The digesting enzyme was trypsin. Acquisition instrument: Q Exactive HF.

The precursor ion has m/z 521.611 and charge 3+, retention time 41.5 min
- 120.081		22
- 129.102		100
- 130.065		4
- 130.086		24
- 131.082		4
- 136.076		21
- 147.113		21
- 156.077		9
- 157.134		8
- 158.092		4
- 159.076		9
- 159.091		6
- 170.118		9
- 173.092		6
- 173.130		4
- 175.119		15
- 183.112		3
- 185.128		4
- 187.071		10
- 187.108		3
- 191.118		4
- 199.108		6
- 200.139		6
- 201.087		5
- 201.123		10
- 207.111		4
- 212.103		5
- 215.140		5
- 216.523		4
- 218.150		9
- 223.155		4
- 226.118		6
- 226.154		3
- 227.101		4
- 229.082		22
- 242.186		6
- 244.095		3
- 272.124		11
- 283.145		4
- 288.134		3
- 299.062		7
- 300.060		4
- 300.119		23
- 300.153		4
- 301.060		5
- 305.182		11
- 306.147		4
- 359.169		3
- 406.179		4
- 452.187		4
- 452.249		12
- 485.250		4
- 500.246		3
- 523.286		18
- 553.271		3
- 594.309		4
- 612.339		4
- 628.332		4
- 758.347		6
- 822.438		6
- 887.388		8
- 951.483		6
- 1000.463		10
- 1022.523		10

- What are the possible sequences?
  (ac)-ADALKAEGNKAFSAK
Confidence in the match: very strong

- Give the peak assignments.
  F immonium at 120.081, y_1-H2O at 129.102, y_1-NH3 at 130.086, y_1 at 147.113, y_2-H2O at 200.139, a_2 at 201.087, y_2-NH3 at 201.123, y_2 at 218.150, b_2 at 229.082, a_3 at 272.124, int(AFS-H2O) at 288.134, b_3 at 300.119, int(DAL) at 300.153, y_3 at 305.182, int(AFS) at 306.147, y_4 at 452.249, y_5 at 523.286, b_6 at 612.339, y_8 at 822.438, y_9 at 951.483, y_10 at 1022.523

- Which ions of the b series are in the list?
  b2, b3 and b6.

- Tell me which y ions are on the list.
  y1, y2, y3, y4, y5, y8, y9 and y10.

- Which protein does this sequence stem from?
  STI1 domain-containing protein (An12g00790, A0AAJ6VRW5, Aspergillus niger), residues 2 to 16 (shared; other genes: 8).

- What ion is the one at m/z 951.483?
  For m/z 951.483, the assignment is y_9: the last 9 residues (EGNKAFSAK), charge 1+.